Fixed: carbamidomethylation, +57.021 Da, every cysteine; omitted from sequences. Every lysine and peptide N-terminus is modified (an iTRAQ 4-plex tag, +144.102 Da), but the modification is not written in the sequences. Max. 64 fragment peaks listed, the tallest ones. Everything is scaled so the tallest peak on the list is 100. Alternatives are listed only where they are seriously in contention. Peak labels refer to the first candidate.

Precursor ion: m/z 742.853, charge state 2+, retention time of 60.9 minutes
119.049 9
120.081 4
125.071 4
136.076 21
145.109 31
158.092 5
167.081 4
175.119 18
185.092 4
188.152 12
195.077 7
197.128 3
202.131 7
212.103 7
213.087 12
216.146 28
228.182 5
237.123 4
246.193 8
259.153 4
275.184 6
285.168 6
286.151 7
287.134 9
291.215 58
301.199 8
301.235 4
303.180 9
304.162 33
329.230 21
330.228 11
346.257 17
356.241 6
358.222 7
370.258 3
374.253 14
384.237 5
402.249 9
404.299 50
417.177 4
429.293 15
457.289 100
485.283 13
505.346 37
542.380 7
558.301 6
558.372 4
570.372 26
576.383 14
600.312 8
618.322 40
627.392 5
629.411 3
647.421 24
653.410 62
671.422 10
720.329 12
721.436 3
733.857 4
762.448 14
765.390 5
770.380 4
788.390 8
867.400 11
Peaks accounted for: y1+ +R (175.119), y2+ +E (304.162), y6+ (720.329), y7+ +F (867.400), b1+ +G (202.131), b2+ +T (303.180), b3+ +V (402.249), b5+ +TD (618.322), b6+ +F (765.390), y1-NH3+ (158.092), y2-H2O+ (286.151), y2-NH3+ (287.134), b2-H2O+ (285.168), b3-H2O+ (384.237), b4-H2O+ (485.283), b5-H2O+ (600.312), a2+ (275.184), a3+ (374.253), p-H2O++ (733.857), int. DFPG (417.177), Imm-F (120.081), whole tag (145.109)
Sequence: GTVTDFPGFDER (firm)
Modifications: only the fixed ones; Chemical formula: C63[13C]3H97N16[15N]O22; Theoretical neutral mass: 1483.7065 Da; Bonds covered: 7 of 11; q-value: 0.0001; From protein: Annexin A5 (ANXA5, P08758); Protein positions: 7-18; Species: Homo sapiens; Residues the ladder does not order: T4-D5, P7-D10

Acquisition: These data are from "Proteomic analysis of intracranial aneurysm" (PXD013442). Derived from Homo sapiens. The sample: material: brain vessel tissue; groups in itraq mix: control and three intracranial aneurysm subgroups (pooled). The digesting enzyme was trypsin. Acquired on LTQ Orbitrap with HCD.